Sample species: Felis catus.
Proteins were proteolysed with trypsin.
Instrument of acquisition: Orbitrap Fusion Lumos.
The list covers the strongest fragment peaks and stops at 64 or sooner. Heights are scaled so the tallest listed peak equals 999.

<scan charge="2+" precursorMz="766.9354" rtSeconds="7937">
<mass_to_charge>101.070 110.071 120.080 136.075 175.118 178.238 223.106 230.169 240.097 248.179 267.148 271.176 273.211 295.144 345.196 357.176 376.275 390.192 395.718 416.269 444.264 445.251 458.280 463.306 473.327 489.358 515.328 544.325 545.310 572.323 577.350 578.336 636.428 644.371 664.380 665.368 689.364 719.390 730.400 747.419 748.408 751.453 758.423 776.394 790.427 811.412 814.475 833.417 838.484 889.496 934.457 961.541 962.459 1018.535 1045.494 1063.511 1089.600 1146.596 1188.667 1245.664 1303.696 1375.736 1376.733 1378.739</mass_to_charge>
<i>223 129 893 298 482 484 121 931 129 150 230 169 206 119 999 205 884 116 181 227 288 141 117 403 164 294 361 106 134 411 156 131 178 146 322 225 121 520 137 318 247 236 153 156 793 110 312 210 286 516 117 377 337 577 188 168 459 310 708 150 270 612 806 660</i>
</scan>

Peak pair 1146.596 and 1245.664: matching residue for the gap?
The peaks are 99.068 apart, matching valine (V) with residue mass 99.068.

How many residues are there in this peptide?
11 residues.

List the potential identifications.
(+229.16)-DVQFAVEQVLR
P(correct): 99%

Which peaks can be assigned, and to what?
101.070 [imm(Q)], 120.080 [imm(F)], 175.118 [y1], 230.169 [intact tag], 271.176 [y2-NH3], 345.196 [b1], 357.176 [int VEQ], 416.269 [a2], 444.264 [b2], 515.328 [y4], 544.325 [a3], 572.323 [b3], 644.371 [y5], 719.390 [b4], 758.423 [p-NH3++], 790.427 [b5], 814.475 [y7], 889.496 [b6], 961.541 [y8], 1018.535 [b7], 1089.600 [y9], 1146.596 [b8], 1188.667 [y10], 1245.664 [b9]

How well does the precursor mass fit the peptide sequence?
Error in ppm: +0.1 (calculated m/z 766.9353).

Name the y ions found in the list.
y1, y4, y5, y7, y8, y9 and y10.

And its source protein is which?
Acylamino-acid-releasing enzyme (RNF123, A0ABI7ZM50), residues 587 to 597.

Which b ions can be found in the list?
b1, b2, b3, b4, b5, b6, b7, b8 and b9.